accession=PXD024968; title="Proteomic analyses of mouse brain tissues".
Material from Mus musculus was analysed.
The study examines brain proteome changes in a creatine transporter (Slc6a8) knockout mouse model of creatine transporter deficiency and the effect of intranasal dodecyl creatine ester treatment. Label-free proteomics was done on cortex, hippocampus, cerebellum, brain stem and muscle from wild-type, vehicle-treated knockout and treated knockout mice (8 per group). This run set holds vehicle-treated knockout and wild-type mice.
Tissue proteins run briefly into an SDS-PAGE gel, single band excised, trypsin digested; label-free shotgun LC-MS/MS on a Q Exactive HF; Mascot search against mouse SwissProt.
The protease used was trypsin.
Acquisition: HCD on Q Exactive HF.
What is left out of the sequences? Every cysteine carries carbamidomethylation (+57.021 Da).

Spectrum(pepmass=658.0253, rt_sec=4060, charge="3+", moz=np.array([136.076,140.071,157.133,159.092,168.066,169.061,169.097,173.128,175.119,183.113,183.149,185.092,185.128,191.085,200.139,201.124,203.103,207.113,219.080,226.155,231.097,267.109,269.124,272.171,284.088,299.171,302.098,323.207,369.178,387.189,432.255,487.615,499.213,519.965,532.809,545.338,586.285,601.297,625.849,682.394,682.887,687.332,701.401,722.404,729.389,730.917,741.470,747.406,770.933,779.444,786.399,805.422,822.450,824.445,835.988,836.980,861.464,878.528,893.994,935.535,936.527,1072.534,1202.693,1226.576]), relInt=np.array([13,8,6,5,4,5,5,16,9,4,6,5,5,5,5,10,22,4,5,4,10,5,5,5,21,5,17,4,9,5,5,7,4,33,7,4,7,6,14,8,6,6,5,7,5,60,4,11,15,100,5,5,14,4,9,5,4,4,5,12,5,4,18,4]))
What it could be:
* EGDLPPLWWHIVTRPR (confident)
PTMs: none
Error: +3.1 ppm
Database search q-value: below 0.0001
From protein: NADH dehydrogenase [ubiquinone] 1 beta subcomplex subunit 9 (Ndufb9, Q9CQJ8)
Observed mass: 1971.054 Da
Order not fixed by the main ion series: E1-D3, I11-R14
Fragment annotation: y12++ at 779.444, y11++ at 730.917, b3-H2O+ at 284.088, b3+ at 302.098, VT-CO internal at 173.128, y12-NH3++ at 770.933, y9++ at 625.849, VT internal at 201.124, y1+ at 175.119, y13++ at 835.988, y10++ at 682.394, y11-NH3++ at 722.404, y8++ at 532.809, b2-H2O+ at 169.061, y2+ at 272.171, imm W at 159.092, VT-H2O internal at 183.113, y7+ at 878.528, y6+ at 741.470